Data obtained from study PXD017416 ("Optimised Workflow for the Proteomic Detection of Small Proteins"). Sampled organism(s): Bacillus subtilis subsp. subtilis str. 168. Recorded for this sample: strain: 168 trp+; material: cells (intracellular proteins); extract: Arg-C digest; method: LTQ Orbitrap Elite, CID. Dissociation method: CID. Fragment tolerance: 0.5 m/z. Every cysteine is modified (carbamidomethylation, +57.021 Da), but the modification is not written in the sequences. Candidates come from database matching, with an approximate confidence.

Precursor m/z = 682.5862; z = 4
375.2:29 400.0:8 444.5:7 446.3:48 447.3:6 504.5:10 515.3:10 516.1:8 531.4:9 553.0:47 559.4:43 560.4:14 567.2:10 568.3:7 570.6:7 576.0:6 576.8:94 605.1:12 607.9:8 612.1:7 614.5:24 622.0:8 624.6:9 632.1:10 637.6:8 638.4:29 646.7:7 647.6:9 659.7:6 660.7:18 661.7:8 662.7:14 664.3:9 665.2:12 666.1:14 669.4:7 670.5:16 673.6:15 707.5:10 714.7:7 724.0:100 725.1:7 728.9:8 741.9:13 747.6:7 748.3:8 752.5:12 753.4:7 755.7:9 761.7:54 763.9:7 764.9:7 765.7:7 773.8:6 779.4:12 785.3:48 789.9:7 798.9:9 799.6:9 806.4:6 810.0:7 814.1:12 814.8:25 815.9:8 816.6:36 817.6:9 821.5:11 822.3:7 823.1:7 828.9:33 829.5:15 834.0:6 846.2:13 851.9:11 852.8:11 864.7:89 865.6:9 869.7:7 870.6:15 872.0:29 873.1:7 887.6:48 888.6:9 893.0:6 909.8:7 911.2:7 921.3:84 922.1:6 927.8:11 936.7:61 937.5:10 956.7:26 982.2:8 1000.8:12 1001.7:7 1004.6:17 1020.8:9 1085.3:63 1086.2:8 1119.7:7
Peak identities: y3 375.2, y4 446.3, y4 isotope 447.3, b14^3 553.0, y5 559.4, y5 isotope 560.4, b15^3 576.8, y12^2 666.1, y6-H2O 670.5, b19^3 724.0, b20^3 761.7, b21^3 785.3, y7 816.6, y7 isotope 817.6, b14^2 828.9, b15^2 864.7, y8 887.6, y8 isotope 888.6, b16^2 921.3, b17^2 956.7, b18^2 1020.8, b19^2 1085.3
Candidates:
1. MVM[+15.9949]KKESFSPSEMQAIAQELASLR	very low
2. M[+15.9949]VMKKESFSPSEMQAIAQELASLR	very low
3. MVMKKESFSPSEM[+15.9949]QAIAQELASLR	very low
The site of the modification is ambiguous.
Source protein: UPF0435 protein YfkK (yfkK, O35019)
Protein positions: 47-70
Species: Bacillus subtilis